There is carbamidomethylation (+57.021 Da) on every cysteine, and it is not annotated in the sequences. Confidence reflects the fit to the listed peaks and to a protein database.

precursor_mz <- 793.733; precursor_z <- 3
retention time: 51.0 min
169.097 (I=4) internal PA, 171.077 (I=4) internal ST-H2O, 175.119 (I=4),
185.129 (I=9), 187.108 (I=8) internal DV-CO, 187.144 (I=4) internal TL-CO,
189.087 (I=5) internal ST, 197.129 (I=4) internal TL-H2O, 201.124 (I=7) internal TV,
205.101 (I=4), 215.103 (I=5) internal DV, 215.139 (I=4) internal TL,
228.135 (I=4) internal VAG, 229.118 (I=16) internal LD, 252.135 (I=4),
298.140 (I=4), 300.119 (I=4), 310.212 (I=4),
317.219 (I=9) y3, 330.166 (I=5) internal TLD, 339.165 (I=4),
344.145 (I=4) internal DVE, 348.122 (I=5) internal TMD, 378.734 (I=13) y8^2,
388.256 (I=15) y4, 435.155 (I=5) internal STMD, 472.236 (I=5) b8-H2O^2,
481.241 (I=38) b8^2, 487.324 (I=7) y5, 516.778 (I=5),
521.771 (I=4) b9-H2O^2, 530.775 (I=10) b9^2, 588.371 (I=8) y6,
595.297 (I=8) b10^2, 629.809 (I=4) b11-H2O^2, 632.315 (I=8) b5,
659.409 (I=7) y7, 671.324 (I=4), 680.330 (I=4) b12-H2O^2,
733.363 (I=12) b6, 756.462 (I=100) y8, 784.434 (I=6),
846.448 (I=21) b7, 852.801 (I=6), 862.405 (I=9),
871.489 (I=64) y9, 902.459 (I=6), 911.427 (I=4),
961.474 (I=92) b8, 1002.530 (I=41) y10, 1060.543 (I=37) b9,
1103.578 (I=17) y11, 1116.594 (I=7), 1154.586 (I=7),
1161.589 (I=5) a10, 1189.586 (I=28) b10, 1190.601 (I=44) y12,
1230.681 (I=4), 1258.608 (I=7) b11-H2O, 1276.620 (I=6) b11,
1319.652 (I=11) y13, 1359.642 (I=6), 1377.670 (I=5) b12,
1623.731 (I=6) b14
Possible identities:
1) VNRDFTLDVESTMDPATVAGLK (0.99)
Chemical formula: C102H167N27O36S | Theoretical neutral mass: 2378.1788 Da | Bonds covered: 15 of 21 | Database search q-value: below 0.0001 | Protein match: Glutathione hydrolase proenzyme (ggt2b, Q0K812) | Position in protein: 472-493 | Organism: Cupriavidus necator | Observed mass: 2378.177 Da | Order taken from the database: V1-F5, G20-K22

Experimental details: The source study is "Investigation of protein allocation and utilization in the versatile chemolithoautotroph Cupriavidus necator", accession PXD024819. Organism(s): Cupriavidus necator H16. The study asks how the chemolithoautotroph Cupriavidus necator H16 allocates its proteome across growth conditions. Cells were grown in chemostats limited by fructose, formate, succinate or ammonium, with the dilution (growth) rate raised stepwise from 0.05 to 0.25 per hour. Steady-state proteomes were quantified label-free and used to constrain a resource balance analysis model. Experimental condition: strain: H16 (DSM 428); genome: GCA_000009285.2; material: whole cells; setting: chemostat steady state; medium: minimal medium, ammonium limitation (fructose carbon source); dilution rate: 0.25 per hour. The proteins underwent trypsin digestion. Acquisition details: instrument Q Exactive HF, fragmentation HCD.